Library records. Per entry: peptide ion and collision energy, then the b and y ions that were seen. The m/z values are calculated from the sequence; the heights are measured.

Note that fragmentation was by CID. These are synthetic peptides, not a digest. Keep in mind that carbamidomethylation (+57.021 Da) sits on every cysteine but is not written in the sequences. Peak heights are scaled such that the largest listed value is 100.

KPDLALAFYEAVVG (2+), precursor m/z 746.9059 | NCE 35
picco 274.176 int. 2 y3,
picco 341.182 int. 1 b3,
picco 345.213 int. 1 y4,
picco 454.266 int. 4 b4,
picco 474.256 int. 1 y5,
picco 510.282 int. 7 b9^2,
picco 525.303 int. 9 b5,
picco 574.803 int. 2 b10^2,
picco 610.322 int. 28 b11^2,
picco 637.319 int. 8 y6,
picco 638.387 int. 14 b6,
picco 659.856 int. 100 b12^2,
picco 709.390 int. 75 b13^2,
picco 709.424 int. 75 b7,
picco 784.388 int. 3 y7,
picco 855.425 int. 2 y8,
picco 856.493 int. 11 b8,
picco 968.509 int. 1 y9,
picco 1019.556 int. 5 b9,
picco 1039.546 int. 1 y10,
picco 1148.599 int. 3 b10,
picco 1152.630 int. 1 y11,
picco 1219.636 int. 10 b11,
picco 1267.657 int. 1 y12,
picco 1318.704 int. 19 b12

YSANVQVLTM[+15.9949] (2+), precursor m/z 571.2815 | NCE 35
picco 166.053 int. 6 y1,
picco 251.103 int. 4 b2,
picco 267.101 int. 25 y2,
picco 322.140 int. 1 b3,
picco 380.185 int. 36 y3,
picco 436.183 int. 4 b4,
picco 479.253 int. 100 y4,
picco 535.251 int. 43 b5,
picco 607.312 int. 62 y5,
picco 663.310 int. 37 b6,
picco 706.380 int. 5 y6,
picco 762.378 int. 28 b7,
picco 820.423 int. 1 y7,
picco 875.462 int. 25 b8,
picco 891.460 int. 5 y8,
picco 976.510 int. 22 b9,
picco 978.492 int. 1 y9

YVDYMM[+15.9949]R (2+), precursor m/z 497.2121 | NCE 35
picco 175.119 int. 1 y1,
picco 263.139 int. 23 b2,
picco 322.154 int. 2 y2,
picco 366.146 int. 1 y5^2,
picco 378.166 int. 7 b3,
picco 415.680 int. 1 y6^2,
picco 453.195 int. 6 y3,
picco 541.229 int. 2 b4,
picco 616.258 int. 9 y4,
picco 672.270 int. 1 b5,
picco 731.285 int. 100 y5,
picco 819.305 int. 1 b6,
picco 830.354 int. 3 y6

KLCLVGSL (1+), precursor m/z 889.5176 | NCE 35
picco 276.155 int. 2 y3,
picco 375.224 int. 2 y4,
picco 402.217 int. 7 b3,
picco 488.308 int. 2 y5,
picco 515.301 int. 19 b4,
picco 614.369 int. 100 b5,
picco 648.339 int. 10 y6,
picco 671.391 int. 31 b6,
picco 758.423 int. 64 b7,
picco 761.423 int. 5 y7

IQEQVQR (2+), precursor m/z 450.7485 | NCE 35
picco 175.119 int. 5 y1,
picco 242.150 int. 29 b2,
picco 265.656 int. 1 y4^2,
picco 303.178 int. 10 y2,
picco 330.177 int. 1 y5^2,
picco 371.193 int. 6 b3,
picco 394.206 int. 16 y6^2,
picco 402.246 int. 7 y3,
picco 499.251 int. 3 b4,
picco 530.305 int. 12 y4,
picco 598.320 int. 4 b5,
picco 659.347 int. 100 y5,
picco 726.378 int. 4 b6,
picco 787.406 int. 5 y6

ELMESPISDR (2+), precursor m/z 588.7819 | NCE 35
picco 175.119 int. 9 y1,
picco 243.134 int. 16 b2,
picco 290.146 int. 7 y2,
picco 294.161 int. 3 y5^2,
picco 337.677 int. 2 y6^2,
picco 374.174 int. 12 b3,
picco 377.178 int. 46 y3,
picco 402.198 int. 7 y7^2,
picco 467.719 int. 39 y8^2,
picco 490.262 int. 8 y4,
picco 503.217 int. 16 b4,
picco 524.261 int. 23 y9^2,
picco 674.347 int. 100 y6,
picco 687.302 int. 3 b6,
picco 800.386 int. 5 b7,
picco 803.389 int. 58 y7,
picco 887.418 int. 2 b8,
picco 934.430 int. 35 y8,
picco 1002.445 int. 8 b9,
picco 1047.514 int. 4 y9